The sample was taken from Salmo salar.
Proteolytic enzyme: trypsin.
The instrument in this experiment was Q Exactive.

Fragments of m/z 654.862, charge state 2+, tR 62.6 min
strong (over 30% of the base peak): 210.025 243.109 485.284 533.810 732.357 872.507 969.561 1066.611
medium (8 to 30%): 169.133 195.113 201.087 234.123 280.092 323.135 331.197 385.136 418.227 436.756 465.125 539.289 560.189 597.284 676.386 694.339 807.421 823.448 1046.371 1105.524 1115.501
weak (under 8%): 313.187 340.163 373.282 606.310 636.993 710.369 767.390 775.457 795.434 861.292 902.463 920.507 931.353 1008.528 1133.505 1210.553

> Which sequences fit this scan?
AGNPPPVTSDLLK
Chance of being right: 99%
Other contenders: none found

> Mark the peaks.
485.284 y9^2+ | 969.561 y9 | 872.507 y8 | 533.810 y10^2+ | 243.109 b3 | 1066.611 y10 | 597.284 PPVTSD internal | 436.756 y8^2+ | 676.386 y6 | 323.135 b4-NH3 | 195.113 PP internal | 373.282 y3 | 775.457 y7 | 340.163 b4
Likely co-fragmented peptide: NPDGDPRPWC[+57.0215]FTTSPSK [z=3] - 331.197 y3 | 418.227 y4 | 767.390 y7 | 1210.553 y10